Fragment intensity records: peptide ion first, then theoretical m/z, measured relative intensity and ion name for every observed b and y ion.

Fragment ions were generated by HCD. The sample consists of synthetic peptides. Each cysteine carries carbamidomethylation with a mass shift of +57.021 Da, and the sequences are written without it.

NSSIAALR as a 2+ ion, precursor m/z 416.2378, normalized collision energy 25
175.119 6 y1
202.082 42 b2
272.184 5 y5^2
288.203 6 y2
289.114 6 b3
359.240 23 y3
402.198 1 b4
430.277 99 y4
543.361 60 y5
630.393 100 y6
717.425 18 y7

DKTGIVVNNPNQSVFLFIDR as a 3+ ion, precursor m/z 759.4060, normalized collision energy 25
175.119 6 y1
244.129 6 b2
275.653 1 y4^2
290.146 10 y2
345.177 4 b3
403.230 15 y3
405.729 2 y6^2
455.263 2 y7^2
471.256 5 b9^2
515.282 16 b5
519.783 1 b10^2
550.298 43 y4
562.809 5 y9^2
576.804 4 b11^2
614.351 28 b6
640.833 18 b12^2
663.382 34 y5
668.356 46 y11^2
684.349 12 b13^2
713.419 17 b7
725.378 21 y12^2
733.884 5 b14^2
782.399 6 y13^2
807.418 4 b15^2
810.451 100 y6
827.462 7 b8
831.934 7 y14^2
863.960 5 b16^2
881.468 5 y15^2
909.519 32 y7
938.010 2 y16^2
941.505 31 b9
966.521 1 y17^2
996.551 52 y8
1017.044 2 y18^2
1124.610 19 y9
1152.601 7 b11
1238.653 5 y10
1280.659 2 b12
1335.706 9 y11
1367.691 3 b13
1449.749 3 y12
1466.760 3 b14

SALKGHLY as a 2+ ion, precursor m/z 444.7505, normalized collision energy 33
159.076 37 b2
182.081 37 y1
272.160 6 b3
295.165 15 y2
297.672 25 b6^2
309.174 5 y5^2
354.214 4 b7^2
365.716 16 y6^2
400.255 2 b4
401.235 7 y7^2
432.224 12 y3
457.277 9 b5
489.246 22 y4
594.336 100 b6
617.341 48 y5
707.420 7 b7
730.425 27 y6
801.462 3 y7